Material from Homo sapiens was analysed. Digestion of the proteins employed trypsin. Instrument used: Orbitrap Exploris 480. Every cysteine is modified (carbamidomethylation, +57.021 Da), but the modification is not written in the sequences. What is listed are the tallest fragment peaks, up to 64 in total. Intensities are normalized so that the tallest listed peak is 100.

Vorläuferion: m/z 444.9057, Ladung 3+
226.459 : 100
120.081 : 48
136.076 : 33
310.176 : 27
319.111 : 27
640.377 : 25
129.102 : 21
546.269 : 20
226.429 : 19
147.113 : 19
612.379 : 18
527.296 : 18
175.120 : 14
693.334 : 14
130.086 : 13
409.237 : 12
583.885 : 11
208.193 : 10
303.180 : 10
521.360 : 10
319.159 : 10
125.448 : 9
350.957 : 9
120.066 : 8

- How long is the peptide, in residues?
  Residues: 11.

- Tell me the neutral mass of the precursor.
  A neutral mass of 1331.695 Da follows from (m/z − 1.00728) × 3.

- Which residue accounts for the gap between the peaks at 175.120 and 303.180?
  For a gap of 128.060, the match is glutamine (Q), with residue mass 128.059.

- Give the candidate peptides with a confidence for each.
  ERLAGLFNEQR 0.99

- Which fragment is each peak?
  175.120 -> y(1) | 303.180 -> y(2) | 546.269 -> y(4) | 693.334 -> y(5) | 527.296 -> b(5) | 640.377 -> b(6) | 120.081 -> imm. F

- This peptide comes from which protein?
  Hypoxia up-regulated protein 1 (HYOU1, Q9Y4L1), residues 281 to 291.

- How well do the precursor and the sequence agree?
  Theoretical m/z 444.9055; mass error +0.5 ppm.

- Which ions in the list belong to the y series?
  y1, y2, y4 and y5.